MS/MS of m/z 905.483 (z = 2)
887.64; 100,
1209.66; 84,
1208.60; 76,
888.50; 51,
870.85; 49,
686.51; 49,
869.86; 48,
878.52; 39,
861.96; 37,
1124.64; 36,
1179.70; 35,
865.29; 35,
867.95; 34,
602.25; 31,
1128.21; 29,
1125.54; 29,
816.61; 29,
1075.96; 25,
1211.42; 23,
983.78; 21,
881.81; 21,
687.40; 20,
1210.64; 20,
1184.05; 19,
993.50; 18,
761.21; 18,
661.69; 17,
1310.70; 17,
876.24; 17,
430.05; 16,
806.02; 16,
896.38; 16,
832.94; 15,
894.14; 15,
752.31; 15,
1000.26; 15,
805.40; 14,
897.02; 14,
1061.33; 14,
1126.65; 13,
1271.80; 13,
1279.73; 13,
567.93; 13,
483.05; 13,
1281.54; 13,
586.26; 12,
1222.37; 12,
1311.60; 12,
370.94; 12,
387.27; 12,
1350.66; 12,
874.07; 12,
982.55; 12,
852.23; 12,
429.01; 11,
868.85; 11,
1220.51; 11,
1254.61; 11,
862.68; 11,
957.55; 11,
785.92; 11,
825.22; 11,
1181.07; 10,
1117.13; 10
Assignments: {"b7": 602.25, "y6": 686.51, "y6 isotope": 687.40, "y9": 983.78, "b12": 1124.64, "b12 isotope": 1125.54, "y11": 1208.60, "y12": 1279.73, "b14 or y13": 1350.66}
Candidate peptides:
  TSEAAAAPQPTVPETVLK, probability 90%
Explained intensity: 20% | Protein: 60S ribosomal protein L7 (KP509_34G033800, A0A8T2QL47) | Position in protein: 2-19 | Measured neutral mass: 1808.951 Da

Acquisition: Sampled organism(s): Ceratopteris richardii. Experimental condition: run type: fraction series; material: frond extract; extract: native extract, size exclusion chromatography. The digestion used trypsin. Spectra from Orbitrap Fusion. Fragment tolerance: 0.5 m/z.